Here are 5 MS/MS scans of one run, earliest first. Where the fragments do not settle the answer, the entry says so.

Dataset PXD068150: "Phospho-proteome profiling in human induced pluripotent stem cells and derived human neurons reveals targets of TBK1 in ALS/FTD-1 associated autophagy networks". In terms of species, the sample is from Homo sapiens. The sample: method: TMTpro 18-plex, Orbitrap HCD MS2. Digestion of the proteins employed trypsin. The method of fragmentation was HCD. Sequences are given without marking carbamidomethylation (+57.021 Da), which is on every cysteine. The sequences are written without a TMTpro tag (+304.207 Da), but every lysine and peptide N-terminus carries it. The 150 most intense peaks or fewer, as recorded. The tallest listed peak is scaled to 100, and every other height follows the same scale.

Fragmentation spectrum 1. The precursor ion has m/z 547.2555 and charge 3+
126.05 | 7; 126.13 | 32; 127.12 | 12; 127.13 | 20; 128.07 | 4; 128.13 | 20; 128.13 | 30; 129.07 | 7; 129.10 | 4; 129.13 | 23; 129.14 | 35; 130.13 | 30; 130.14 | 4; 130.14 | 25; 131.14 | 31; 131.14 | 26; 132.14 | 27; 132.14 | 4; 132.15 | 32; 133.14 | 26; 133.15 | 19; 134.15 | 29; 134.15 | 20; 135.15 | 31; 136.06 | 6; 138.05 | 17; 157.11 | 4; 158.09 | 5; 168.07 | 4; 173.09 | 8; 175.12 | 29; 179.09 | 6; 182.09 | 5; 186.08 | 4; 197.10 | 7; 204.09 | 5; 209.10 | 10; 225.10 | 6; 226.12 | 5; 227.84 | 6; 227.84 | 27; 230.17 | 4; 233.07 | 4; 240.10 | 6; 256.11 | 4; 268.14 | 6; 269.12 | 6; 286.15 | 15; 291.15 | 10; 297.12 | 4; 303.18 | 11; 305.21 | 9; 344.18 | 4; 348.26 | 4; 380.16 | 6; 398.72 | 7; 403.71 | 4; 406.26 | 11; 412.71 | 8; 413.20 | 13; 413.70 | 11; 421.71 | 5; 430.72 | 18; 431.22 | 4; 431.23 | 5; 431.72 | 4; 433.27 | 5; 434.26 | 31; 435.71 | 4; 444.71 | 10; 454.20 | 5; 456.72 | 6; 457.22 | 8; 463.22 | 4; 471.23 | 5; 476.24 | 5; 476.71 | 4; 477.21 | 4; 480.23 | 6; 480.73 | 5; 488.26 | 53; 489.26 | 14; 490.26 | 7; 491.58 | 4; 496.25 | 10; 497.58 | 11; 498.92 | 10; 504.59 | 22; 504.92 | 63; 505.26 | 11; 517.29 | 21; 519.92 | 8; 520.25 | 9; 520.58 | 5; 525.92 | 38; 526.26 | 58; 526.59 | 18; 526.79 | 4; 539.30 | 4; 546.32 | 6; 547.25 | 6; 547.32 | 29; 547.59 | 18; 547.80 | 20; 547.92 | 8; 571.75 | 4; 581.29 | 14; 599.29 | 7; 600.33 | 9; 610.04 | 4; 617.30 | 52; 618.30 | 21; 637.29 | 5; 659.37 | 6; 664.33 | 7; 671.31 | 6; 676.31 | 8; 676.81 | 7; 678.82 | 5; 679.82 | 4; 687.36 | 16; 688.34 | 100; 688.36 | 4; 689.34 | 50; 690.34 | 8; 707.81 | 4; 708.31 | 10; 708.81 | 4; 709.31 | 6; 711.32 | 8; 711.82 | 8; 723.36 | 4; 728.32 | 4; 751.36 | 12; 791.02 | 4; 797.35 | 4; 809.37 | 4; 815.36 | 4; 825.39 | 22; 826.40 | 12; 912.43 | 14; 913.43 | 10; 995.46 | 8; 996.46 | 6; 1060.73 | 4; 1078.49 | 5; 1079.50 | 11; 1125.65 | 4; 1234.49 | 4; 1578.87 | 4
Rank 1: EM[Oxidation]M[Oxidation]SHAEGQQR, 0.99
Intensity explained: 64%
Bond coverage: 10 of 10
Source protein: Oxysterol-binding protein-related protein 11 (OSBPL11, Q9BXB4)
Assigned peaks:
mz,ion
126.13,reporter ion
127.12,reporter ion
127.13,reporter ion
128.13,reporter ion
128.13,reporter ion
129.13,reporter ion
129.14,reporter ion
130.13,reporter ion
130.14,reporter ion
130.14,reporter ion
131.14,reporter ion
131.14,reporter ion
132.14,reporter ion
132.14,reporter ion
132.15,reporter ion
133.14,reporter ion
133.15,reporter ion
134.15,reporter ion
134.15,reporter ion
135.15,reporter ion
157.11,y1-H2O
158.09,y1-NH3
175.12,y1
286.15,y2-NH3
303.18,y2
305.21,cleaved tag
406.26,a1
413.20,y7++
413.70,y7++ isotope
431.23,y3
434.26,b1
456.72,y8++
471.23,y4-NH3
476.71,b5++
477.21,b5++ isotope
488.26,y4
489.26,y4 isotope
490.26,y4 2nd isotope
517.29,b2-CH4SO
525.92,precursor-CH4SO+++
526.26,precursor-CH4SO+++ isotope
526.59,precursor-CH4SO+++ 2nd isotope
547.25,precursor+++
581.29,b2
599.29,y5-H2O
617.30,y5
618.30,y5 isotope
664.33,b3-CH4SO
671.31,y6-NH3
688.34,y6
689.34,y6 isotope
690.34,y6 2nd isotope
728.32,b3
751.36,b4-CH4SO
797.35,b4-H2O
815.36,b4
825.39,y7
826.40,y7 isotope
912.43,y8
913.43,y8 isotope
995.46,y9-CH4SO
996.46,y9-CH4SO isotope

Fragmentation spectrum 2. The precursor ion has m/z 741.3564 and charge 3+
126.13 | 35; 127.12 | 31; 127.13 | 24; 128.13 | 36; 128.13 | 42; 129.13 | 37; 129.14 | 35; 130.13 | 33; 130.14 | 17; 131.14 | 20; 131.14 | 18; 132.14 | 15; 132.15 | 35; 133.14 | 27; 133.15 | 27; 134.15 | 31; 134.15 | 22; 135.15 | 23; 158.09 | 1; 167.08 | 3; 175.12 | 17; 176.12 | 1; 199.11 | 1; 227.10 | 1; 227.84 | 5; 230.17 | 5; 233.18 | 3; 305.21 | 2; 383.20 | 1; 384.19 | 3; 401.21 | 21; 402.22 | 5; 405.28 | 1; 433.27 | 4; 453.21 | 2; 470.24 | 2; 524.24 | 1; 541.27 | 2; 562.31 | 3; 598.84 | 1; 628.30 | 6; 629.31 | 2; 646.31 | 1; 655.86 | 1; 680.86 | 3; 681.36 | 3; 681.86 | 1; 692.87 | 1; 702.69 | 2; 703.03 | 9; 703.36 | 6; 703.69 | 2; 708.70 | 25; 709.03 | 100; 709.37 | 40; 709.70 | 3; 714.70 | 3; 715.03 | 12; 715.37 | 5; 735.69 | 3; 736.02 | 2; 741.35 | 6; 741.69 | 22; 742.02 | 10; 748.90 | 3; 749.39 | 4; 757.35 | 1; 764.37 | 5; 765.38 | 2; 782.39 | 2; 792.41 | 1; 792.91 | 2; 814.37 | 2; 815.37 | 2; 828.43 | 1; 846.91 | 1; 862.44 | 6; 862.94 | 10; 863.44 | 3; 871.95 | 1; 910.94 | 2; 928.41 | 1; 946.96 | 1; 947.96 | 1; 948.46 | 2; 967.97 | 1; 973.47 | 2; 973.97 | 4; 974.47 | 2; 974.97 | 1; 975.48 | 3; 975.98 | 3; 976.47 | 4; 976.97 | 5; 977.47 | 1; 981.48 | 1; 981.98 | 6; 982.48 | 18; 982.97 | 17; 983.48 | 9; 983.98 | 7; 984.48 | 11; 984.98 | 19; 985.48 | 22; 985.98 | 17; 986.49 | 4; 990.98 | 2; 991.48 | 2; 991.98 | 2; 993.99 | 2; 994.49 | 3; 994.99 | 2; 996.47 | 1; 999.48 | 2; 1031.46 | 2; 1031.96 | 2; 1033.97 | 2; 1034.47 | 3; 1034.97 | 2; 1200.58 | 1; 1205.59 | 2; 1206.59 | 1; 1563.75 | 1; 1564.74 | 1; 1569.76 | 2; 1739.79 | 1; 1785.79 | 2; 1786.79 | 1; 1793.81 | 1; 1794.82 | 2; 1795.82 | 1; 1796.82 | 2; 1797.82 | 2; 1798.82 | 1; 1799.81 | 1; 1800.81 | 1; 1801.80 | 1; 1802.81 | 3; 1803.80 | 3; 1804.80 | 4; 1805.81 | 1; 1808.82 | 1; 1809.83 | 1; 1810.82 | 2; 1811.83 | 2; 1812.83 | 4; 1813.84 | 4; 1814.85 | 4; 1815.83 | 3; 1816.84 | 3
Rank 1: QESDKNGESAS[Phospho]PER, 0.99
Intensity explained: 59%
Bond coverage: 9 of 13
Source protein: Mediator of DNA damage checkpoint protein 1 (MDC1, Q14676)
Assigned peaks:
mz,ion
126.13,reporter ion
127.12,reporter ion
127.13,reporter ion
128.13,reporter ion
128.13,reporter ion
129.13,reporter ion
129.14,reporter ion
130.13,reporter ion
130.14,reporter ion
131.14,reporter ion
131.14,reporter ion
132.14,reporter ion
132.15,reporter ion
133.14,reporter ion
133.15,reporter ion
134.15,reporter ion
134.15,reporter ion
135.15,reporter ion
158.09,y1-NH3
175.12,y1
176.12,y1 isotope
305.21,cleaved tag
383.20,y3-H2O
384.19,y3-NH3
401.21,y3
402.22,y3 isotope
405.28,a1
433.27,b1
470.24,y4-H3PO4
541.27,y5-H3PO4
562.31,b2
598.84,b5++
628.30,y6-H3PO4
629.31,y6-H3PO4 isotope
655.86,b6++
680.86,y10-H3PO4++
681.36,y10-H3PO4++ isotope
681.86,y10-H3PO4++ 2nd isotope
708.70,precursor-H3PO4+++
735.69,precursor-NH3+++
736.02,precursor-NH3+++ isotope
741.35,precursor+++
748.90,b8++
749.39,b8++ isotope
757.35,y7-H3PO4
764.37,b4
765.38,b4 isotope
792.41,b9++
792.91,b9++ isotope
814.37,y8-H3PO4
815.37,y8-H3PO4 isotope
862.44,b11-H3PO4++
862.94,b11-H3PO4++ isotope
863.44,b11-H3PO4++ 2nd isotope
928.41,y9-H3PO4
975.48,b13-H3PO4++
975.98,b13-H3PO4++ isotope
976.47,b13-H3PO4++ 2nd isotope
976.97,b13-H3PO4++ 3rd isotope

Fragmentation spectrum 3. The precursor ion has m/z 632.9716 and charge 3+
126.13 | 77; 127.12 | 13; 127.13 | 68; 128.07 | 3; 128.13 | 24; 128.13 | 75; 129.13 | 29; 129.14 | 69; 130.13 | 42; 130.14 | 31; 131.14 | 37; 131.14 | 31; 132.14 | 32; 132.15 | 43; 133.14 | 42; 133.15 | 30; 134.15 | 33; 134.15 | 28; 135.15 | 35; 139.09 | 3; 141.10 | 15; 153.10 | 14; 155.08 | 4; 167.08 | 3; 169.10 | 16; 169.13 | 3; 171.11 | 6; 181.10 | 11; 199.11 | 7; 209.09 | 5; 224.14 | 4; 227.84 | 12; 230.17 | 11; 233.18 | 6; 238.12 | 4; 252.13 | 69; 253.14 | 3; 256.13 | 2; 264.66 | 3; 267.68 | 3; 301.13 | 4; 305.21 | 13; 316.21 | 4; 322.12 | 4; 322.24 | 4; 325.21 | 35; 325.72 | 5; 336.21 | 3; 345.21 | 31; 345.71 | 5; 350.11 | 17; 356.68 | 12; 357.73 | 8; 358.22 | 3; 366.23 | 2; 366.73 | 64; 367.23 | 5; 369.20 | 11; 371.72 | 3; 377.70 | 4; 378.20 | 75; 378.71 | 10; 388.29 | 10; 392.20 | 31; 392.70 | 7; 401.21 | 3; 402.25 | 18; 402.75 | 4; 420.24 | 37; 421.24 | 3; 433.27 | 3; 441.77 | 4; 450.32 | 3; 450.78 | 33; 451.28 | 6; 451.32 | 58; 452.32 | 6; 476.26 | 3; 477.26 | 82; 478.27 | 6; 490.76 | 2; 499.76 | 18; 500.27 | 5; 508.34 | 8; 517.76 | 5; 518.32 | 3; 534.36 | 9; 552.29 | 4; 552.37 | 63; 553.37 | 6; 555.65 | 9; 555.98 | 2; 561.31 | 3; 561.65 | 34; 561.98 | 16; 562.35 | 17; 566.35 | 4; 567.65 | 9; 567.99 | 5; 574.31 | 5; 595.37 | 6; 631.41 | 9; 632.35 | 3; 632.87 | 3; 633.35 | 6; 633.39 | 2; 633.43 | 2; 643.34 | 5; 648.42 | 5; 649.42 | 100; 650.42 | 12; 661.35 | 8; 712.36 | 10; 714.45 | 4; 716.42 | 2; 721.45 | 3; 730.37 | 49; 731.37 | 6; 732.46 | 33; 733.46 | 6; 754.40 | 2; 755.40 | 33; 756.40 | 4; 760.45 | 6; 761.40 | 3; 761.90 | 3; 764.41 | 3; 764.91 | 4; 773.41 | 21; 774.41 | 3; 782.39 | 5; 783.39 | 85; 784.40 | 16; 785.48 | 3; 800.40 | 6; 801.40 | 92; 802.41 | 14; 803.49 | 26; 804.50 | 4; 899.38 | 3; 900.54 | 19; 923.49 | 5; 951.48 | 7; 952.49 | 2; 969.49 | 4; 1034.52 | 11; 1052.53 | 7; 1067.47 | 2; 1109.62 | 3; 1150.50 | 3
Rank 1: DGPSS[Phospho]APAT[Phospho]PTK, 0.85 or DGPS[Phospho]SAPAT[Phospho]PTK, 0.15
Intensity explained: 69%
Bond coverage: 9 of 11
Source protein: Deubiquitinating protein VCPIP1 (VCPIP1, Q96JH7)
Assigned peaks under the best match:
mz,ion
126.13,reporter ion
127.12,reporter ion
127.13,reporter ion
128.13,reporter ion
128.13,reporter ion
129.13,reporter ion
129.14,reporter ion
130.13,reporter ion
130.14,reporter ion
131.14,reporter ion
131.14,reporter ion
132.14,reporter ion
132.15,reporter ion
133.14,reporter ion
133.15,reporter ion
134.15,reporter ion
134.15,reporter ion
135.15,reporter ion
141.10,internal AP-CO
155.08,internal GP
169.10,internal AP
171.11,internal PT-CO
181.10,internal PT-H2O
199.11,internal PT
267.68,y2-H2O++
305.21,cleaved tag
316.21,y3-H2O++
325.21,y3++
325.72,y3++ isotope
350.11,internal PAT[Phospho]
366.73,y4-H3PO4++
367.23,y4-H3PO4++ isotope
402.25,y5-H3PO4++
402.75,y5-H3PO4++ isotope
420.24,b1
421.24,b1 isotope
450.78,y6-H3PO4++
451.28,y6-H3PO4++ isotope
451.32,y1
452.32,y1 isotope
477.26,b2
478.27,b2 isotope
490.76,y6-H2O++
499.76,y6++
500.27,y6++ isotope
534.36,y2-H2O
552.37,y2
553.37,y2 isotope
574.31,b3
631.41,y3-H2O
633.35,a4
643.34,b4-H2O
649.42,y3
650.42,y3 isotope
661.35,b4
730.37,b5-H3PO4
731.37,b5-H3PO4 isotope
732.46,y4-H3PO4
733.46,y4-H3PO4 isotope
801.40,b6-H3PO4
802.41,b6-H3PO4 isotope
803.49,y5-H3PO4
804.50,y5-H3PO4 isotope
899.38,b6
900.54,y6-H3PO4
969.49,b8-H3PO4
1052.53,y7-NH3
1067.47,b8
1150.50,b9-H3PO4

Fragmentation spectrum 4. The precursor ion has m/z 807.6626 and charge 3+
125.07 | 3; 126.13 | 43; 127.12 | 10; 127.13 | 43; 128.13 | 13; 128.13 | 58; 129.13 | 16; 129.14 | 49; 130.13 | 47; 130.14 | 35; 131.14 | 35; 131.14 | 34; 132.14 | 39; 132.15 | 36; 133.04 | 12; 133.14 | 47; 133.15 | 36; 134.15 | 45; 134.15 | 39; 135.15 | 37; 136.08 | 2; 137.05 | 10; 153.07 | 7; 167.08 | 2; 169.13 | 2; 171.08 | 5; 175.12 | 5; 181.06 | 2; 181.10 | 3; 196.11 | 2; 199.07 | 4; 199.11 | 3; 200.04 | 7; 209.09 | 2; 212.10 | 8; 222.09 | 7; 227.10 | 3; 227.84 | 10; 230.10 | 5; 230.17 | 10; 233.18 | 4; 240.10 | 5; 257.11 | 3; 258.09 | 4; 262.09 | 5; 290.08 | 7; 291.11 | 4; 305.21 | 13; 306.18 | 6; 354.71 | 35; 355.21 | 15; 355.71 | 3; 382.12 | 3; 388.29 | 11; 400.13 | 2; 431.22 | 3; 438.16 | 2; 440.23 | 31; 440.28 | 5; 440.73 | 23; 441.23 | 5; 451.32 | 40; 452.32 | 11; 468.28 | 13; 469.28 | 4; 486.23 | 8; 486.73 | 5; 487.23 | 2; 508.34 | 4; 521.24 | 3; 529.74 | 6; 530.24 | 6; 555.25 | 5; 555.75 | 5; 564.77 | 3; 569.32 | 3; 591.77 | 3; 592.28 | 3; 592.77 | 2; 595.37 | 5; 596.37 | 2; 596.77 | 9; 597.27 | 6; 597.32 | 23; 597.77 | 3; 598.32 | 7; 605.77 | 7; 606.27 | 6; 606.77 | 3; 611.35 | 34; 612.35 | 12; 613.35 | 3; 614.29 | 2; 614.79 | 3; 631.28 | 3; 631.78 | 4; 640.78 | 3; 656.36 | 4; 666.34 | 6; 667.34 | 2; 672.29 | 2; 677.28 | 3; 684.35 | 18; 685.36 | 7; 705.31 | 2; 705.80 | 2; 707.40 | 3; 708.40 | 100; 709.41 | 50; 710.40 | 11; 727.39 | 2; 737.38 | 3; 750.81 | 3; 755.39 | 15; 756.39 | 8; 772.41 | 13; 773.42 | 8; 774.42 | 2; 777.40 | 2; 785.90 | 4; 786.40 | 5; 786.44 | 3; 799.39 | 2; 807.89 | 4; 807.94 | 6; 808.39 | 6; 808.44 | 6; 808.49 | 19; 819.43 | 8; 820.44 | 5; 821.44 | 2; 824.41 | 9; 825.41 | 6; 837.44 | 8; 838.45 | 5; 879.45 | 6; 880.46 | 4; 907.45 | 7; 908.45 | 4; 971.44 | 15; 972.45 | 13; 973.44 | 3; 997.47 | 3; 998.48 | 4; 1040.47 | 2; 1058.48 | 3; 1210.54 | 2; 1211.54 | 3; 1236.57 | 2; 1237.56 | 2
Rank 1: YESAS[Phospho]M[Oxidation]SS[Phospho]TCEPCK, 0.60 or YESAS[Phospho]M[Oxidation]SST[Phospho]CEPCK, 0.30
Source protein: Pericentriolar material 1 protein (PCM1, Q15154)
Assigned peaks under the best match:
mz,ion
126.13,reporter ion
127.12,reporter ion
127.13,reporter ion
128.13,reporter ion
128.13,reporter ion
129.13,reporter ion
129.14,reporter ion
130.13,reporter ion
130.14,reporter ion
131.14,reporter ion
131.14,reporter ion
132.14,reporter ion
132.15,reporter ion
133.04,Imm-C(cam)
133.14,reporter ion
133.15,reporter ion
134.15,reporter ion
134.15,reporter ion
135.15,reporter ion
136.08,Imm-Y
199.11,internal EP-CO
209.09,internal EP-H2O
227.10,internal EP
230.10,internal PC-CO
258.09,internal PC
262.09,internal TC
290.08,internal CE
305.21,cleaved tag
306.18,y2++
354.71,y3++
355.21,y3++ isotope
355.71,y3++ 2nd isotope
440.28,a1
451.32,y1
452.32,y1 isotope
468.28,b1
469.28,b1 isotope
569.32,a2
597.32,b2
598.32,b2 isotope
611.35,y2
612.35,y2 isotope
656.36,a3
666.34,b3-H2O
667.34,b3-H2O isotope
684.35,b3
685.36,b3 isotope
708.40,y3
709.41,y3 isotope
710.40,y3 2nd isotope
727.39,a4
737.38,b4-H2O
755.39,b4
756.39,b4 isotope
819.43,y4-H2O
820.44,y4-H2O isotope
821.44,y4-H2O 2nd isotope
824.41,b5-H3PO4
825.41,b5-H3PO4 isotope
837.44,y4
838.45,y4 isotope
971.44,b6-H3PO4
972.45,b6-H3PO4 isotope
973.44,b6-H3PO4 2nd isotope
997.47,y5
998.48,y5 isotope
1058.48,b7-H3PO4

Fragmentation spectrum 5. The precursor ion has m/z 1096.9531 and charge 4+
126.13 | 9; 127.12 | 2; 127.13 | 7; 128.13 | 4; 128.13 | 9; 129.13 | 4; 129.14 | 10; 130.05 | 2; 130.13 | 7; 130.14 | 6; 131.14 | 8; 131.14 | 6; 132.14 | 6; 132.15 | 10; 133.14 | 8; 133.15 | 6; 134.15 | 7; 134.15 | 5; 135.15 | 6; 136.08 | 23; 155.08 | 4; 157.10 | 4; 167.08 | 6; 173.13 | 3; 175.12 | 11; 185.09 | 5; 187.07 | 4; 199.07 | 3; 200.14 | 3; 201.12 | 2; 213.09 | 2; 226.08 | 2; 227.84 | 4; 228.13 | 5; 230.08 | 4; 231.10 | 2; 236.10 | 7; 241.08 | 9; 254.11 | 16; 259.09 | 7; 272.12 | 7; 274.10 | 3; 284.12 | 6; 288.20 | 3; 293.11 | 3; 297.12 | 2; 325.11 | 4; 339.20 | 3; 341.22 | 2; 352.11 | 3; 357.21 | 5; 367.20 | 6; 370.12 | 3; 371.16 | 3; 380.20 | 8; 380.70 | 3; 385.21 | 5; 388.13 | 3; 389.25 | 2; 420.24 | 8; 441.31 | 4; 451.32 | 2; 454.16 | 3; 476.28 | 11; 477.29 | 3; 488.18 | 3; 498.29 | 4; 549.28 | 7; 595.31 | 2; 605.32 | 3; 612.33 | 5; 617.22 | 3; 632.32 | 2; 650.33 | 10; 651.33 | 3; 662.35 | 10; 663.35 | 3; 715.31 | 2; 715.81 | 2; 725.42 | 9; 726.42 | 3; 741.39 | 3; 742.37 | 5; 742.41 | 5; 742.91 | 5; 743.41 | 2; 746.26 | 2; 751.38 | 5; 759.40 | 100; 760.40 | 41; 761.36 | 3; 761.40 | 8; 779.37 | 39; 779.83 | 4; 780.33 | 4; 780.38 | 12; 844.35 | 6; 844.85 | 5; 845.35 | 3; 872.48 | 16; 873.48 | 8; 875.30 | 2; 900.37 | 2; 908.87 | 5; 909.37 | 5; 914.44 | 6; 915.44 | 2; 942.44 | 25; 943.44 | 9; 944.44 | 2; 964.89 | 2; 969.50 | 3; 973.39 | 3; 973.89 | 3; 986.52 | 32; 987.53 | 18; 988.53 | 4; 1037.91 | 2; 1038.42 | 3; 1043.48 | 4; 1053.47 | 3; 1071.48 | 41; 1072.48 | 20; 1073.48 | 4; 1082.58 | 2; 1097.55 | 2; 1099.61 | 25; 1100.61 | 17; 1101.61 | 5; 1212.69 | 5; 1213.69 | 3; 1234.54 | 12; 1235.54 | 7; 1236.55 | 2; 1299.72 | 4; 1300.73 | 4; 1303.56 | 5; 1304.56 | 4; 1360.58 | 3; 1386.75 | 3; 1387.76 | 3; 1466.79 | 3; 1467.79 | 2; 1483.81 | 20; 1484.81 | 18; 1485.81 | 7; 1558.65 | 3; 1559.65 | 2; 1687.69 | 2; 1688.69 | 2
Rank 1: DETEYEYS[Phospho]GS[Phospho]EEEEEENDSGEPSSILNLPGESTLR, 0.45 or DETEYEYS[Phospho]GSEEEEEENDS[Phospho]GEPSSILNLPGESTLR, 0.40 or DETEYEYSGS[Phospho]EEEEEENDS[Phospho]GEPSSILNLPGESTLR, 0.15
Source protein: TRAF2 and NCK-interacting protein kinase (TNIK, Q9UKE5)
Assigned peaks under the best match:
mz,ion
126.13,reporter ion
127.12,reporter ion
127.13,reporter ion
128.13,reporter ion
128.13,reporter ion
129.13,reporter ion
129.14,reporter ion
130.13,reporter ion
130.14,reporter ion
131.14,reporter ion
131.14,reporter ion
132.14,reporter ion
132.15,reporter ion
133.14,reporter ion
133.15,reporter ion
134.15,reporter ion
134.15,reporter ion
135.15,reporter ion
136.08,Imm-Y
155.08,internal PG
157.10,internal PS-CO
167.08,internal PS-H2O
173.13,internal SI-CO
175.12,y1
185.09,internal PS
187.07,internal GE
200.14,internal LN-CO
201.12,internal SI
213.09,internal ET-H2O
228.13,internal LN
230.08,internal ND
231.10,internal ET
241.08,internal EE-H2O
254.11,internal PSS-H2O
259.09,internal EE
272.12,internal PSS
274.10,internal SGE
284.12,internal GEP
288.20,y2
293.11,internal EY
341.22,internal ILN
370.12,internal EEE-H2O
371.16,internal SGEP
380.20,y7++
380.70,y7++ isotope
385.21,internal PSSI
388.13,internal EEE
389.25,y3
420.24,b1
476.28,y4
477.29,y4 isotope
498.29,internal PSSIL
549.28,b2
605.32,y5
612.33,internal PSSILN
632.32,b3-H2O
650.33,b3
651.33,b3 isotope
662.35,y6
663.35,y6 isotope
741.39,y7-H2O
742.37,y7-NH3
742.41,y14++
742.91,y14++ isotope
743.41,y14++ 2nd isotope
751.38,a4
759.40,y7
760.40,y7 isotope
761.36,b4-H2O
761.40,y7 2nd isotope
779.37,b4
780.38,b4 isotope
872.48,y8
873.48,y8 isotope
914.44,a5
915.44,a5 isotope
942.44,b5
943.44,b5 isotope
944.44,b5 2nd isotope
969.50,y9-NH3
986.52,y9
987.53,y9 isotope
988.53,y9 2nd isotope
1043.48,a6
1053.47,b6-H2O
1071.48,b6
1072.48,b6 isotope
1073.48,b6 2nd isotope
1082.58,y10-NH3
1099.61,y10
1100.61,y10 isotope
1101.61,y10 2nd isotope
1212.69,y11
1213.69,y11 isotope
1234.54,b7
1235.54,b7 isotope
1236.55,b7 2nd isotope
1299.72,y12
1300.73,y12 isotope
1303.56,b8-H3PO4
1304.56,b8-H3PO4 isotope
1360.58,b9-H3PO4
1386.75,y13
1387.76,y13 isotope
1466.79,y14-NH3
1467.79,y14-NH3 isotope
1483.81,y14
1484.81,y14 isotope
1485.81,y14 2nd isotope